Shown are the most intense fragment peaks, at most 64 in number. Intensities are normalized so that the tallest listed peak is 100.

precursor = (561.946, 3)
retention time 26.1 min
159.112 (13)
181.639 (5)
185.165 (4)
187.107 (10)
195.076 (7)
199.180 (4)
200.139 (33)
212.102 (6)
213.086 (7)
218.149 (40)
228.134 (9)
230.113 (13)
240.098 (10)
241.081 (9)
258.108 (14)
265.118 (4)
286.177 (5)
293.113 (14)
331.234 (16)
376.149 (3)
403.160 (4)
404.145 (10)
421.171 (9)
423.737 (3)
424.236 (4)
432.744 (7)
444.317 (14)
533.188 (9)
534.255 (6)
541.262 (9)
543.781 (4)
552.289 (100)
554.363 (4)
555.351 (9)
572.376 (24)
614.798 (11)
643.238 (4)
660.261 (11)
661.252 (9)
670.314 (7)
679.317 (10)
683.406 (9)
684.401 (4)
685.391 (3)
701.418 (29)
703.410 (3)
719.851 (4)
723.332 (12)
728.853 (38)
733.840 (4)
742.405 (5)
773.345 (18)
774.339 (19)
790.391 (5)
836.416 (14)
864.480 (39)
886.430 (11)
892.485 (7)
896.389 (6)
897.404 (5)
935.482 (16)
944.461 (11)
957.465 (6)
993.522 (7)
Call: NIVEFHSDHMK(+58.01)IR - likely, 65%
Explained peaks: {"a2+": 200.139, "b2+": 228.134, "y8++": 541.262, "y9++": 614.798, "y10-H2O++": 670.314, "y10++": 679.317, "y11-H2O++": 719.851, "y11++": 728.853, "y5+": 742.405, "y7+": 944.461}

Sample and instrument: The sample material stems from Saccharomyces cerevisiae. Recorded for this sample: strain: BY4741; material: isolated vacuoles; genotype: vps35 deletion; time: stationary phase. For digestion, trypsin was used. Data were collected with HCD fragmentation on Orbitrap Eclipse.